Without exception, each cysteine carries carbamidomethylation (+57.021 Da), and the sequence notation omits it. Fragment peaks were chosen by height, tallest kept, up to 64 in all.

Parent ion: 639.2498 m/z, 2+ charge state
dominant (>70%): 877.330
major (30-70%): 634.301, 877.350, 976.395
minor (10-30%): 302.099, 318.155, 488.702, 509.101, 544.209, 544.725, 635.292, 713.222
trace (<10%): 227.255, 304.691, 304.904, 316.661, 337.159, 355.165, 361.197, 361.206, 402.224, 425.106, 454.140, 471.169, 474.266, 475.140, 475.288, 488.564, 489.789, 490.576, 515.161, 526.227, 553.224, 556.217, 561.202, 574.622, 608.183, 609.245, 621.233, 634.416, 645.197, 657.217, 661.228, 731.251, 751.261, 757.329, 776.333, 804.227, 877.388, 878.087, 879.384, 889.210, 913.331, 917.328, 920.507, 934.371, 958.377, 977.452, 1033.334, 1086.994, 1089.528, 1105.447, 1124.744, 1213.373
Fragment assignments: 302.099 -> b3, 474.266 -> y4, 488.702 -> y7++, 544.209 -> y8-H2O++, 553.224 -> y8++, 634.301 -> y5, 804.227 -> b6, 877.330 -> y6, 917.328 -> b7, 958.377 -> y7-H2O, 976.395 -> y7, 1105.447 -> y8
Rank 1: DGEVY(+79.97)CIDAR
How sure: 0.99
Calculated mass: 1276.4795 Da
Matched intensity: 48%
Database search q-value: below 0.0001
Precursor neutral mass: 1276.485 Da

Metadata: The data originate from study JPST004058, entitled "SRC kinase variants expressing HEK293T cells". The sample was obtained from Homo sapiens. Proteins were subjected to digestion with trypsin.